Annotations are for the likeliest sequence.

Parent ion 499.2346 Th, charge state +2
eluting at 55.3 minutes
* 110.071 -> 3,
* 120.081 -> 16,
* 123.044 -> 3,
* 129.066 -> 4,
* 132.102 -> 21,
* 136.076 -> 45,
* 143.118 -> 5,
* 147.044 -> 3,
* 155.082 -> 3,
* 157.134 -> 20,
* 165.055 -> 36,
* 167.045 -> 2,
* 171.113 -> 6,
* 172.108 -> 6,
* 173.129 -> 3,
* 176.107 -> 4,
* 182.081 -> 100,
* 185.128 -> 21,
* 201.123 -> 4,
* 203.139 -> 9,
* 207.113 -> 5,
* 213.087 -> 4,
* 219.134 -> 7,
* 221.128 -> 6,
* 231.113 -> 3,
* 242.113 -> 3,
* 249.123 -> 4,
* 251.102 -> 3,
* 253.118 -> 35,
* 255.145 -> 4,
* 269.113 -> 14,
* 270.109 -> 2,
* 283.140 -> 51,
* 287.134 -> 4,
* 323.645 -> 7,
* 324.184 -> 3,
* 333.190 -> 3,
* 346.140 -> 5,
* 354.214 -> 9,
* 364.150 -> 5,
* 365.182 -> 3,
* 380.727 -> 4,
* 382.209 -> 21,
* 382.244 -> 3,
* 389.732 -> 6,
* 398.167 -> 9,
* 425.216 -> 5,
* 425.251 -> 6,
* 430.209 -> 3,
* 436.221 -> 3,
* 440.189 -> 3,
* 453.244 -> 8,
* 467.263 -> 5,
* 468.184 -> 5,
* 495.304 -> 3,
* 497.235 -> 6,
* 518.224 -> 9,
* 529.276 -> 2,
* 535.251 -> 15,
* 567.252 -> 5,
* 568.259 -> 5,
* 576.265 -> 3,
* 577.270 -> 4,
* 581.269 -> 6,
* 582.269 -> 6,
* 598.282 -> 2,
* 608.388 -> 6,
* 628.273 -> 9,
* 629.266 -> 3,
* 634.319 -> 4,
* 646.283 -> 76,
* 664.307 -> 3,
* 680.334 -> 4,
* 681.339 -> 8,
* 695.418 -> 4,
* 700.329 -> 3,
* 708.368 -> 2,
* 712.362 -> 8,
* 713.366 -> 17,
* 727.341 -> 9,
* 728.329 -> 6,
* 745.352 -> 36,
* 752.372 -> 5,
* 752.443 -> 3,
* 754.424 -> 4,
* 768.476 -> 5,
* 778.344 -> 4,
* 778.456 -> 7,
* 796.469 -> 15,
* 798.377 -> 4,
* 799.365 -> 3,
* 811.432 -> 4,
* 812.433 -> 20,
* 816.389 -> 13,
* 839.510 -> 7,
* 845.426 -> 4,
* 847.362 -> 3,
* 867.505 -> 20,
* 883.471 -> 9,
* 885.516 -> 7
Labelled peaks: {"120.081": "Imm-F", "136.076": "Imm-Y", "143.118": "internal-VA-CO", "155.082": "internal-PG", "171.113": "internal-VA", "182.081": "y1", "213.087": "internal-DP", "221.128": "a2", "231.113": "b2-H2O", "249.123": "b2", "253.118": "y2", "270.109": "internal-DPG", "283.140": "internal-PGQ", "346.140": "b3-H2O", "364.150": "b3", "382.209": "internal-PGQV", "398.167": "internal-DPGQ", "453.244": "internal-PGQVA", "518.224": "b5", "628.273": "b6-H2O", "634.319": "y6", "646.283": "b6", "727.341": "b7-H2O", "728.329": "b7-NH3", "745.352": "b7", "798.377": "b8-H2O", "799.365": "b8-NH3", "816.389": "b8"}
Top candidate: FTDPGQVAY, secure, 99%
Calculated monoisotopic mass: 996.4553 Da
Error: -0.6 ppm
Matched intensity: 51%
Backbone bonds with an ion: 6 of 8

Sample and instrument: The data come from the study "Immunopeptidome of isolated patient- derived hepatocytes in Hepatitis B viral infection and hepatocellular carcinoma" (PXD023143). Derived from Homo sapiens. Sample details: extract: HLA-I bound peptides (immunoprecipitation). Note that the peptides were measured with no protease digestion. Acquisition details: instrument Orbitrap Fusion Lumos, fragmentation HCD.